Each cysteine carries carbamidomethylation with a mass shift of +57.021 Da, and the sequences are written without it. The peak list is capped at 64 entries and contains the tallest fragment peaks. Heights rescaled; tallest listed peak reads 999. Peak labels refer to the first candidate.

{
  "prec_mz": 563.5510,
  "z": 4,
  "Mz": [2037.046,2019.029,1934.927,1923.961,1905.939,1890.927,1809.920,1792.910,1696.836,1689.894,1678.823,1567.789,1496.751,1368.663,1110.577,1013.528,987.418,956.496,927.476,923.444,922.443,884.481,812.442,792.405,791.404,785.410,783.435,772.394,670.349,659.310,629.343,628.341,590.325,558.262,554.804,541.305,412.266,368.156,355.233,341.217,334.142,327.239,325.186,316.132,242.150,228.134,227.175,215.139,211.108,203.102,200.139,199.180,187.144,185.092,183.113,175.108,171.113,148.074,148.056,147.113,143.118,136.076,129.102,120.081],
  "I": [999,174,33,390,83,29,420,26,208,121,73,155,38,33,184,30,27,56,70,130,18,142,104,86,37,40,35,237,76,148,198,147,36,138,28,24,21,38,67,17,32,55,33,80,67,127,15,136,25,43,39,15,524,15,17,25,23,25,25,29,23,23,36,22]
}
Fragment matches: 147.113 is y1; 412.266 is y3; 541.305 is y4; 670.349 is y5; 783.435 is y6; 884.481 is y7; 1013.528 is y8; 1110.577 is y9; 1368.663 is y11; 1496.751 is y12; 1567.789 is y13; 1696.836 is y14; 1809.920 is y15; 1923.961 is y16; 2037.046 is y17; 215.139 is b2; 129.102 is y1-H2O; 1678.823 is y14-H2O; 1905.939 is y16-H2O; 2019.029 is y17-H2O; 187.144 is a2; 199.180 is internal IL-CO; 200.139 is internal AK; 227.175 is internal IL; 228.134 is internal LN; 341.217 is internal ILN
Call: TILNLEAKEEPETIEEHKK, confident, 99%
Molecular formula: C98H163N25O35 | Theoretical neutral mass: 2250.1743 Da | Precursor mass error: +0.2 ppm | Intensity explained: 63% | Cleavages seen: 15 of 18 | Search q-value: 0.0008 | Protein's organism: Homo sapiens | Precursor neutral mass: 2250.175 Da | Residues whose order the peaks leave open: T1-I2, H17-K18

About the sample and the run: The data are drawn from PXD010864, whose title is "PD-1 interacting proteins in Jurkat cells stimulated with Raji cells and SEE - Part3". Taxon: Homo sapiens. Recorded for this sample: strain: Jurkat T cells with Raji B cells; material: cell lysate; extract: Strep-Tactin affinity purification of PD-1 complexes. Protein cleavage by trypsin. Which instrument? Orbitrap Fusion Lumos. Charge deconvolution was applied to those fragments whose charge was readable.